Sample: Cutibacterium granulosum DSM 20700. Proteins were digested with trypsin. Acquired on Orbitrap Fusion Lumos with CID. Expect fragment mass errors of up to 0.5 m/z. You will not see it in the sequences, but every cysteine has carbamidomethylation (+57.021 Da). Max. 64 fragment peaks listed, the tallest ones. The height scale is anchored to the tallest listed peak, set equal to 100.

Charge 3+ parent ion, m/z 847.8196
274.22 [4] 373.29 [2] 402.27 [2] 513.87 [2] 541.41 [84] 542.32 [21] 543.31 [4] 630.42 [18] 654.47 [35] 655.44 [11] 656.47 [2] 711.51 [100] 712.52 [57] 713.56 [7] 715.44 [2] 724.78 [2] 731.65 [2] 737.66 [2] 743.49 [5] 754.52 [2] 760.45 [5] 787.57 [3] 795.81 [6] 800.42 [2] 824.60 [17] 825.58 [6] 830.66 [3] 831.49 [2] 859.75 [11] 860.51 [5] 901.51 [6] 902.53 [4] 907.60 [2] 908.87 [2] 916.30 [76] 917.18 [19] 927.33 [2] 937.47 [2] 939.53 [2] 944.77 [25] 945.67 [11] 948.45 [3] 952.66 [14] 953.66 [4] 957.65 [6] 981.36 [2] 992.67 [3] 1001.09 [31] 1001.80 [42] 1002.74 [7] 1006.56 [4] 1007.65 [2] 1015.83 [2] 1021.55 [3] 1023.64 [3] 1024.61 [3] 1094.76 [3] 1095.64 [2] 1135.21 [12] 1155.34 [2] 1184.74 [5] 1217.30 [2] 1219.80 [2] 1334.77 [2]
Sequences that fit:
* GLVTAAGGPTSHTAILAAQIGIPAVVR (firm, 99%)
Modified residues: none | Precursor error: -2.7 ppm | Matched intensity: 69% | Order not fixed by the main ion series: G1-I15, P23-A24, V26-R27
Peak labels:
* 274.22 = y(2)
* 373.29 = y(3)
* 541.41 = y(5)
* 654.47 = y(6)
* 711.51 = y(7)
* 824.60 = y(8)
* 952.66 = y(9)
* 1023.64 = y(10)
* 1094.76 = y(11)
* 1334.77 = b(15)
* 859.75 = b(19)^2
* 916.30 = b(20)^2
* 944.77 = b(21)^2
* 1001.09 = b(22)^2
* 715.44 = b(16)-18^2
* 1021.55 = a(12)
* 542.32 = y(5) M+1
* 655.44 = y(6) M+1
* 712.52 = y(7) M+1
* 953.66 = y(9) M+1
* 1095.64 = y(11) M+1